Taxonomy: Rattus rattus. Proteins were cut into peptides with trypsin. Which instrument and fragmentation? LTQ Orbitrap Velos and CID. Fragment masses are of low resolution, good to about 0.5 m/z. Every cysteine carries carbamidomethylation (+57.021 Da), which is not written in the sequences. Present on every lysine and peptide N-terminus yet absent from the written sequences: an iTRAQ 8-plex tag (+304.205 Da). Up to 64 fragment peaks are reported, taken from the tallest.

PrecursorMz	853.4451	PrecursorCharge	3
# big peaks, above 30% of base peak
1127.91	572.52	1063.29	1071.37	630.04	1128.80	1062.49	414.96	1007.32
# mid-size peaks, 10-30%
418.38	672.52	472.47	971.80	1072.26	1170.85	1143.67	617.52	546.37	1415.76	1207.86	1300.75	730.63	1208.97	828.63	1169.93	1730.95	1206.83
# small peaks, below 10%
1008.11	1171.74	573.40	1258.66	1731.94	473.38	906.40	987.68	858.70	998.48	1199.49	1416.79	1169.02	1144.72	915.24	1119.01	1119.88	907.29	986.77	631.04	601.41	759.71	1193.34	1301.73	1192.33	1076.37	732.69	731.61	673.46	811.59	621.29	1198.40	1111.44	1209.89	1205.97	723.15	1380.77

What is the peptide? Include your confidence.
- IQALQQQADDAEDRAQGLQR - 0.99

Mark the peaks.
414.96 = y7(2+), 418.38 = b1, 472.47 = y8(2+), 546.37 = b2, 572.52 = y10(2+), 601.41 = y5, 617.52 = b3, 630.04 = y11(2+), 672.52 = y6, 673.46 = y6+i, 723.15 = y13(2+), 730.63 = b4, 731.61 = b4+i, 811.59 = y7-17, 828.63 = y7, 858.70 = b5, 915.24 = y16(2+), 971.80 = y17(2+), 986.77 = b6, 1007.32 = y18(2+), 1063.29 = b17-18(2+), 1071.37 = y19(2+), 1143.67 = y10, 1144.72 = y10+i, 1258.66 = y11, 1300.75 = b9, 1301.73 = b9+i, 1415.76 = b10, 1416.79 = b10+i, 1730.95 = b13, 1731.94 = b13+i